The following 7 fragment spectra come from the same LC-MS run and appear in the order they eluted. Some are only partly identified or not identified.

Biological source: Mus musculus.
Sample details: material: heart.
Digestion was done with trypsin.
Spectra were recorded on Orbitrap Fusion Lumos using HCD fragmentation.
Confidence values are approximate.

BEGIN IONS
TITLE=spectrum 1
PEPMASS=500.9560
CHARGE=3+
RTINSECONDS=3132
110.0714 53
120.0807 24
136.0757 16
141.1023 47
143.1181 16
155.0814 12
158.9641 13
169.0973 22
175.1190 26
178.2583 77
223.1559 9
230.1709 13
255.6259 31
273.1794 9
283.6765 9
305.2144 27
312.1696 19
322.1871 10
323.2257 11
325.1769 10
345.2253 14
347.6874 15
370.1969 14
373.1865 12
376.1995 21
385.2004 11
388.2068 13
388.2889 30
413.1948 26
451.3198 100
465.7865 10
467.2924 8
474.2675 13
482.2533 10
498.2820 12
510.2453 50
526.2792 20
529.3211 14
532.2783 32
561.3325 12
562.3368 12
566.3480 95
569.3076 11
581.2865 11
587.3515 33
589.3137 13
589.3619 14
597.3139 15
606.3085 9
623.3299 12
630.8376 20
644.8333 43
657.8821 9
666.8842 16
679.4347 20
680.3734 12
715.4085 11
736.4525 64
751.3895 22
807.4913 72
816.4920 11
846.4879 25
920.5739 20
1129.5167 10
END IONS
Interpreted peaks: 451.3198 y1; 566.3480 y2; 283.6765 y2^2; 679.4347 y3; 736.4525 y4; 807.4913 y5; 920.5739 y6; 529.3211 y7^2; 666.8842 y10^2; 715.4085 y11^2; 169.0973 b2; 373.1865 b4; 581.2865 b6; 347.6874 b7^2; 657.8821 y10-H2O^2; 141.1023 a2; 155.0814 int. PG; 322.1871 int. AHL; 413.1948 int. GFAH; 510.2453 int. PGFAH; 623.3299 int. PGFAHL; 110.0714 imm H; 120.0807 imm F; 305.2144 intact tag
Top candidate: APGFAHLAGLDK(tmtpro) (prob. 0.99)
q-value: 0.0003

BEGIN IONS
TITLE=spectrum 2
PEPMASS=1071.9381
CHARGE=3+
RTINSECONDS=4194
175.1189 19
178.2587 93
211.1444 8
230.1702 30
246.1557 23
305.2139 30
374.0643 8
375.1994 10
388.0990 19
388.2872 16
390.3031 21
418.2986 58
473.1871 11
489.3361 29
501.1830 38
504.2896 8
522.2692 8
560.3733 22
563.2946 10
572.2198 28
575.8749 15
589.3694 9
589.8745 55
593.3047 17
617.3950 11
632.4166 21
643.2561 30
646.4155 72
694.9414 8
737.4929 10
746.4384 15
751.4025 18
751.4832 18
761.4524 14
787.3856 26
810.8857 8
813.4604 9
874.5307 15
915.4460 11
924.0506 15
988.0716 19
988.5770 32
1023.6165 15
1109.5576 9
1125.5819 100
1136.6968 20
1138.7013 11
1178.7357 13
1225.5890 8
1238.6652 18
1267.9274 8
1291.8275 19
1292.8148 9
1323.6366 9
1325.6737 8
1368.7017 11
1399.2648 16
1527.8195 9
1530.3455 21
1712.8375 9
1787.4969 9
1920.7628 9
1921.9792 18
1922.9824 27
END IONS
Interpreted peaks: 175.1189 y1; 246.1557 y2; 375.1994 y3; 522.2692 y4; 593.3047 y5; 787.3856 y7; 915.4460 y8; 1125.5819 y10; 563.2946 y10^2; 1238.6652 y11; 1921.9792 y17; 418.2986 b1; 489.3361 b2; 560.3733 b3; 617.3950 b4; 746.4384 b5; 1178.7357 b6; 589.8745 b6^2; 1291.8275 b7; 646.4155 b7^2; 694.9414 b8^2; 751.4832 b9^2; 988.0716 b13^2; 390.3031 a1; 211.1444 int. IP; 305.2139 intact tag; 988.5770 b13^2 iso1; 1922.9824 y17 iso1
Top candidate: (tmtpro)-IAAGEK(tmtpro)IPLSQEEIPLQGHAFEAR at M+1 (prob. 0.98)
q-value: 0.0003

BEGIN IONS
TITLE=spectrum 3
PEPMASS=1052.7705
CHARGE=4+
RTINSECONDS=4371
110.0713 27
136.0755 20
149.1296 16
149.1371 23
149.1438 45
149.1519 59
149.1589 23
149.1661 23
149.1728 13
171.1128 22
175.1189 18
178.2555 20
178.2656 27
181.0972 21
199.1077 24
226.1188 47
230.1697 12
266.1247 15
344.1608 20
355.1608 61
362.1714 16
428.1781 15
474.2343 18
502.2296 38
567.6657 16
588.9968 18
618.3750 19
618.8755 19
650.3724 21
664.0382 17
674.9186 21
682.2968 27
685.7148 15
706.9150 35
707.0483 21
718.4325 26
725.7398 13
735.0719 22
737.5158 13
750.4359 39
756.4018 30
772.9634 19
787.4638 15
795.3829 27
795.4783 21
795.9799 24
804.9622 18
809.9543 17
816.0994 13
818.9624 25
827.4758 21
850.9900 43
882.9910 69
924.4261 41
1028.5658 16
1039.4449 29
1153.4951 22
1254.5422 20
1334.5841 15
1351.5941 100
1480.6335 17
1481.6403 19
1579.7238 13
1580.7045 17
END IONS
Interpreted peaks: 175.1189 y1; 682.2968 y5; 795.3829 y6; 924.4261 y7; 1039.4449 y8; 1153.4951 y9; 1254.5422 y10; 1351.5941 y11; 1480.6335 y12; 737.5158 b1; 650.3724 b6^2; 706.9150 b7^2; 750.4359 b8^2; 818.9624 b9^2; 882.9910 b10^2; 588.9968 b10^3; 664.0382 b12^3; 707.0483 b13^3; 809.9543 b9-H2O^2; 171.1128 int. PT-CO; 181.0972 int. PT-H2O; 199.1077 int. PT; 226.1188 int. QP; 266.1247 int. HQ; 344.1608 int. PTY-H2O; 355.1608 int. PQE; 362.1714 int. PTY; 428.1781 int. PTND; 502.2296 int. PQEF; 110.0713 imm H; 136.0755 imm Y; 1481.6403 y12 iso1
Top candidate: (tmtpro)-K(tmtpro)LC(cam)M(ox)AALSHQPQEFPTYVEPTNDEIC(cam)EAFR at M+2 (prob. 0.85); else (tmtpro)-K(tmtpro)LC(cam)M(ox)AALSHQPQ(deam)EFPTYVEPTNDEIC(cam)EAFR at M+1 (prob. 0.15)
The extra dalton could be deamidation or an isotope peak.
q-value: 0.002

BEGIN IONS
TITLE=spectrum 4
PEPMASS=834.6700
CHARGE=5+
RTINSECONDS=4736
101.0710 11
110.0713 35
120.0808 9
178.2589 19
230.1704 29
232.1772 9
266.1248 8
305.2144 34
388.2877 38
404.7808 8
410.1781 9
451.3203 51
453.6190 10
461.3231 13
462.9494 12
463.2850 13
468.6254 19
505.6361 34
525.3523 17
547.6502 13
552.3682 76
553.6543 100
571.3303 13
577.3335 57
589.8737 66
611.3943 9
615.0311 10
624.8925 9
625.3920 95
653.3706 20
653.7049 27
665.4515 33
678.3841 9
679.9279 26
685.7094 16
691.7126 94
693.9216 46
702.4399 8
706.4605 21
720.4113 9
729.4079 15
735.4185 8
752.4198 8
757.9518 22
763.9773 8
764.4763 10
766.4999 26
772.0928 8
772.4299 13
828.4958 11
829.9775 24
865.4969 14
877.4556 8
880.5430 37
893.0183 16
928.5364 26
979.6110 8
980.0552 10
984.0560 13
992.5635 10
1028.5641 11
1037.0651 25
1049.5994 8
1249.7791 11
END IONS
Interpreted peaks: no ion series assigned
Top candidate: unassigned

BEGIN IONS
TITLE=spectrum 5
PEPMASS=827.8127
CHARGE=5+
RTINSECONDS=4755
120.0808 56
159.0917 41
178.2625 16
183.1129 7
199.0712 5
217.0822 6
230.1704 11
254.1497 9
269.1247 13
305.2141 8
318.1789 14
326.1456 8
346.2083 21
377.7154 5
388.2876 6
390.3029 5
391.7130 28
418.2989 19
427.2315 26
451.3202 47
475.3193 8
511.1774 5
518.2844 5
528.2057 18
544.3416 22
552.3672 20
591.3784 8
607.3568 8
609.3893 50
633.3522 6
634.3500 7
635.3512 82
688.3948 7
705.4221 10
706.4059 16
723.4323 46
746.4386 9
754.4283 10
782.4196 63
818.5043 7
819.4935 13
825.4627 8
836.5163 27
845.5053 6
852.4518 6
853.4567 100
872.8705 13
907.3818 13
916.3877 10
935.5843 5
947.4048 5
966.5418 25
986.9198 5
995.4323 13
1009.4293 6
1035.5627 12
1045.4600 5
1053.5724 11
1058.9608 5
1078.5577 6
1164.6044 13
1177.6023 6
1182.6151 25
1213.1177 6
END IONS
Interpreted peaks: 451.3202 y1; 552.3672 y2; 609.3893 y3; 723.4323 y4; 836.5163 y5; 935.5843 y6; 1177.6023 y20^2; 1213.1177 y21^2; 418.2989 b1; 475.3193 b2; 635.3512 b3; 782.4196 b4; 853.4567 b5; 966.5418 b6; 1053.5724 b7; 1182.6151 b8; 591.3784 y3-H2O; 705.4221 y4-H2O; 706.4059 y4-NH3; 818.5043 y5-H2O; 819.4935 y5-NH3; 1035.5627 b7-H2O; 1164.6044 b8-H2O; 390.3029 a1; 607.3568 a3; 754.4283 a4; 825.4627 a5; 199.0712 int. SE-H2O; 217.0822 int. SE; 120.0808 imm F; 159.0917 imm W; 305.2141 intact tag
Top candidate: (tmtpro)-IGC(cam)FALSEPGN(deam)GSDAGAASTTAREEGDSWVLNGTK(tmtpro) (prob. 0.50); else (tmtpro)-IGC(cam)FALSEPGNGSDAGAASTTAREEGDSWVLNGTK(tmtpro) at M+1 (prob. 0.40)
The extra dalton could be deamidation or an isotope peak.

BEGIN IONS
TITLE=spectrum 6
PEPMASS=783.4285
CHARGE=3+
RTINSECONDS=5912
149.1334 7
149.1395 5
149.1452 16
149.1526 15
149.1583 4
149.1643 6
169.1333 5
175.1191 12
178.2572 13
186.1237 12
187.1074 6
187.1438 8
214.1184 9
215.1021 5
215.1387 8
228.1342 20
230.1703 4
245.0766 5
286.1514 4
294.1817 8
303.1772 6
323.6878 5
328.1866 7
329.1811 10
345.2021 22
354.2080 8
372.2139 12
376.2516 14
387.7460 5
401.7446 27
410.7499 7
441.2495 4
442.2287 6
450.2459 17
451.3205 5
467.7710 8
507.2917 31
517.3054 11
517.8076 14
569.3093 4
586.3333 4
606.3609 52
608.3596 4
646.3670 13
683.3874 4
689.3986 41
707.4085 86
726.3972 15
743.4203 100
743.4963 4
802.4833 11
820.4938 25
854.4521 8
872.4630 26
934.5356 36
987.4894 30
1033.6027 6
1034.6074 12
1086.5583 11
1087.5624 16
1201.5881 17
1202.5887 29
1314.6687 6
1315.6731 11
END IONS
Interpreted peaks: 175.1191 y1; 303.1772 y2; 450.2459 y3; 646.3670 y5; 323.6878 y5^2; 743.4203 y6; 372.2139 y6^2; 872.4630 y7; 987.4894 y8; 1086.5583 y9; 1201.5881 y10; 1314.6687 y11; 376.2516 b1; 507.2917 b2; 606.3609 b3; 707.4085 b4; 820.4938 b5; 934.5356 b6; 1033.6027 b7; 286.1514 y2-NH3; 726.3972 y6-NH3; 854.4521 y7-H2O; 689.3986 b4-H2O; 802.4833 b5-H2O; 186.1237 int. NV-CO; 187.1074 int. DV-CO; 187.1438 int. TI-CO; 214.1184 int. NV; 215.1021 int. DV; 215.1387 int. TI; 228.1342 int. IN; 245.0766 int. DE; 294.1817 int. PPV; 328.1866 int. VLD; 329.1811 int. TIN; 441.2495 int. PPVF; 442.2287 int. NVLD; 569.3093 int. PPVFQ; 1034.6074 b7 iso1; 1087.5624 y9 iso1; 1202.5887 y10 iso1; 1315.6731 y11 iso1
Top candidate: (tmtpro)-AMVTINVLDVDEPPVFQR at M+1 (prob. 0.99)
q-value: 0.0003

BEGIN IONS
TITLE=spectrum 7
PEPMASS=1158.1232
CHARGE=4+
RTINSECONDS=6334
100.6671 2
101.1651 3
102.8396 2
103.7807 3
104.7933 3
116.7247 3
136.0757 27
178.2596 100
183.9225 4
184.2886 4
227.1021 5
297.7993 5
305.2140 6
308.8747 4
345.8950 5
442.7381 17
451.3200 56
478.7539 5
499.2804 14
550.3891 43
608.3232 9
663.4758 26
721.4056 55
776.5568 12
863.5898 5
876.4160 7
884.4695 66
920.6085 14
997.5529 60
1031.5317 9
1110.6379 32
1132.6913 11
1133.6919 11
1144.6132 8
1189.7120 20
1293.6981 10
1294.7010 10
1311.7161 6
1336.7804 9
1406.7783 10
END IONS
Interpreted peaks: 451.3200 y1; 550.3891 y2; 663.4758 y3; 776.5568 y4; 863.5898 y5; 920.6085 y6; 1132.6913 y8; 1189.7120 y9; 1336.7804 y10; 608.3232 b3; 721.4056 b4; 884.4695 b5; 997.5529 b6; 1110.6379 b7; 1311.7161 b10; 1293.6981 b10-H2O; 1406.7783 b11-H2O; 227.1021 int. PE; 136.0757 imm Y; 305.2140 intact tag; 1133.6919 y8 iso1; 1294.7010 b10-H2O iso1
Top candidate: (tmtpro)-ESSIYLIGGSIPEEDAGK(tmtpro)LYNTC(cam)SVFGPDGSLLVK(tmtpro) at M+1 (prob. 0.75); else (tmtpro)-ESSIYLIGGSIPEEDAGK(tmtpro)LYN(deam)TC(cam)SVFGPDGSLLVK(tmtpro) (prob. 0.10)
The extra dalton could be deamidation or an isotope peak.